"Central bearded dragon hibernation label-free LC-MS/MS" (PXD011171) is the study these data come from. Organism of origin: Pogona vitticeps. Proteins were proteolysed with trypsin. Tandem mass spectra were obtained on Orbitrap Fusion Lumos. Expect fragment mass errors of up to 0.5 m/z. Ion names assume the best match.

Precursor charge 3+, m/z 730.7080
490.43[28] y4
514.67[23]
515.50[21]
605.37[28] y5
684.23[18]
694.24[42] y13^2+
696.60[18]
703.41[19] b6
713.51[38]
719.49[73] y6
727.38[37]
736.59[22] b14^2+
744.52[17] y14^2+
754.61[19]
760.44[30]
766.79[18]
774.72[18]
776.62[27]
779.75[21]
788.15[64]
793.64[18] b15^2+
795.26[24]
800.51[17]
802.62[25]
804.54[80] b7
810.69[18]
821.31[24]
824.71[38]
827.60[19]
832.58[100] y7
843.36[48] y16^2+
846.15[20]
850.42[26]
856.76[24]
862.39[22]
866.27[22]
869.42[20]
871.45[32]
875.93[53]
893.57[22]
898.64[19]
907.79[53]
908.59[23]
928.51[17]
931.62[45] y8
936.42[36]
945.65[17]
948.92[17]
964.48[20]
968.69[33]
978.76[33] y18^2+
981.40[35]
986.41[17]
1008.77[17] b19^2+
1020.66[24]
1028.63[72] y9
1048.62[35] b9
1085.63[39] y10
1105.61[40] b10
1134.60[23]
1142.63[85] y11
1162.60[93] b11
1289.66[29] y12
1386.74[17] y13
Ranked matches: {"SFNRTPTPFGGPVLNDAFPR": 0.99}
Modified residues: none
Theoretical neutral mass: 2189.1018 Da
Backbone bonds with an ion: 14 of 19
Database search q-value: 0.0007
Protein: Myozenin-3 (MYOZ3, A0A6J0UYA4)
Protein positions: 213-232
Order taken from the database: S1-F2, N3-R4, T5-P6, A17-P19